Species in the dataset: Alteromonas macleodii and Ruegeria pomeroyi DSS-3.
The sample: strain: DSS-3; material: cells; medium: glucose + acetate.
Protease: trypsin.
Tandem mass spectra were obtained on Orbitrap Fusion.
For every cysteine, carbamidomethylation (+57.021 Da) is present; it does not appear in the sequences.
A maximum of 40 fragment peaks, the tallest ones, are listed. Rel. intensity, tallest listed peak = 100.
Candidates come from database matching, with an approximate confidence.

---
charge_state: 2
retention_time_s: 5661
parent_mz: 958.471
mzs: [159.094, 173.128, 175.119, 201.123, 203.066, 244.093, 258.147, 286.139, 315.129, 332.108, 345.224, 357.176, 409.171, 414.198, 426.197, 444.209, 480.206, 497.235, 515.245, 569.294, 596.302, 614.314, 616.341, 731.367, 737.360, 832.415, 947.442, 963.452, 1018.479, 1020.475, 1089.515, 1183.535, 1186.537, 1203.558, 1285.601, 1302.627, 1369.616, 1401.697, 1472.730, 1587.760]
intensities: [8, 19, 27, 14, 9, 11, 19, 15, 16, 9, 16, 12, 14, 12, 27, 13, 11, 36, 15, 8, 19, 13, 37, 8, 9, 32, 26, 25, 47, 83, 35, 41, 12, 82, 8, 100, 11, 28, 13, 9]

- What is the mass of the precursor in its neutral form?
  First m/z − 1.00728, then × 2: 1914.927 Da.

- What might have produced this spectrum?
  1. SLGADAVVNAADTDAAEAVR	0.99

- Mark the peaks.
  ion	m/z
y1	175.119
y3	345.224
y6	616.341
y7	731.367
y8	832.415
y9	947.442
y10	1018.479
y11	1089.515
y12	1203.558
y13	1302.627
y14	1401.697
y15	1472.730
y16	1587.760
b2	201.123
b3	258.147
b5	444.209
b6	515.245
b7	614.314
y12-NH3	1186.537
y13-NH3	1285.601
b5-H2O	426.197
b6-H2O	497.235
b7-H2O	596.302
a2	173.128
int(GAD)	244.093
int(DAV)	286.139
int(GADA)	315.129
int(DTD)	332.108
int(LGAD)	357.176

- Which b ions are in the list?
  b2, b3, b5, b6 and b7.

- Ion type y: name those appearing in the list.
  y1, y3, y6, y7, y8, y9, y10, y11, y12, y13, y14, y15 and y16.

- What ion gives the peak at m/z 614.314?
  You are looking at b7 at m/z 614.314, which corresponds to the first 7 residues (SLGADAV), charge 1+.

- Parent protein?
  Alcohol dehydrogenase, zinc-containing (SPO1889, Q5LS79, Ruegeria pomeroyi), residues 207 to 226.